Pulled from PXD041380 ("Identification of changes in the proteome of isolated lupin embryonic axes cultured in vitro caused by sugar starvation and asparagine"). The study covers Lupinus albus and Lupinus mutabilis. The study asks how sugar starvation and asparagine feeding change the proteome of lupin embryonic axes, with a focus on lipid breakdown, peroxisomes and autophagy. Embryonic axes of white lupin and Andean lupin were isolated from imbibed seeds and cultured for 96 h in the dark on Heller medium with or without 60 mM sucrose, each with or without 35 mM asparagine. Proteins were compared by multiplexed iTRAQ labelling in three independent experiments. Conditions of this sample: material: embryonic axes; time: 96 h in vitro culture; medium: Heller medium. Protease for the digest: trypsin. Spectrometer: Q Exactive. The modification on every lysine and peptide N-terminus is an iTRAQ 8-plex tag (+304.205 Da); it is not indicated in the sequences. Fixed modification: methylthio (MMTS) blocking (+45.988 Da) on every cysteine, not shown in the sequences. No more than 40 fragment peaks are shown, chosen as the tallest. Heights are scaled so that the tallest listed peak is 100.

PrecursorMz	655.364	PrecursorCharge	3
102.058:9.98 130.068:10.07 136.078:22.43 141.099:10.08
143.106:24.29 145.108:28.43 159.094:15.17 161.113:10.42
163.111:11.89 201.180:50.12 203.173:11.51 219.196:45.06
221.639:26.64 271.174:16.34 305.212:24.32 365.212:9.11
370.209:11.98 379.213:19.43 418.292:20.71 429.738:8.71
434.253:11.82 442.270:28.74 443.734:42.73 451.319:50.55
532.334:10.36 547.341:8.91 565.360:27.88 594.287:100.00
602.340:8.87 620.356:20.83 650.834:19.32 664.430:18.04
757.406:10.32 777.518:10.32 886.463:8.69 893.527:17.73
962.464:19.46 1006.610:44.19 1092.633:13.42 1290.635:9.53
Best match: EVSHEWDLVNK
Assignment confidence: confident
Monoisotopic mass: 1963.0624 Da; Matched intensity: 46%; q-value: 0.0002; Residues the ladder does not order: V2-S3, W6-D7
Assignments:
159.094,immonium W
305.212,cleaved tag
370.209,b4-H2O++
379.213,b4++
434.253,b1
443.734,b5++
451.319,y1
565.360,y2
594.287,b7++
602.340,b3-H2O
620.356,b3
650.834,b8++
664.430,y3
757.406,b4
777.518,y4
886.463,b5